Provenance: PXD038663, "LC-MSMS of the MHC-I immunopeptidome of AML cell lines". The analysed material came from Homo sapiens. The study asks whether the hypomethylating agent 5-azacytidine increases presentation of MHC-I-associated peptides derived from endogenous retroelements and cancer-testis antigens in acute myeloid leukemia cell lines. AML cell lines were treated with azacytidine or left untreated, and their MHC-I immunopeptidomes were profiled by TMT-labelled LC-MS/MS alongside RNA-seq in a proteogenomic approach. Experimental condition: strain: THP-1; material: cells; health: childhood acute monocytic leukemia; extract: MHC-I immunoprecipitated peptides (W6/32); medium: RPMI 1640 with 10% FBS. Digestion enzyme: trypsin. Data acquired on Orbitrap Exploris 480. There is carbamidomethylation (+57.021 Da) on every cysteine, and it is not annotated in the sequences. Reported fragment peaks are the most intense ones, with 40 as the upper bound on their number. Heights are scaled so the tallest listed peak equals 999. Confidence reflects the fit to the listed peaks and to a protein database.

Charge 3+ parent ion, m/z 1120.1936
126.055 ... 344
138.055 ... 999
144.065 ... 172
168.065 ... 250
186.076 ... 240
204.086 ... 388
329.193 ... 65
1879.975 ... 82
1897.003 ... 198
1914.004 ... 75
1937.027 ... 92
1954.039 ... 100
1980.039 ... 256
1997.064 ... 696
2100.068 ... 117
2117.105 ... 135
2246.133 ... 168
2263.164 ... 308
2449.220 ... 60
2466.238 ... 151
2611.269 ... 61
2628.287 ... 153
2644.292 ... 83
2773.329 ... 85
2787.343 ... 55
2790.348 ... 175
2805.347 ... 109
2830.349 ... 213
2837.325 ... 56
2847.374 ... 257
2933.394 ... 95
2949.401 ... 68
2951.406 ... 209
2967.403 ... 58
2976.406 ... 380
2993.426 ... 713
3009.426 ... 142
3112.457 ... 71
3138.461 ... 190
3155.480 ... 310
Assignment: unassigned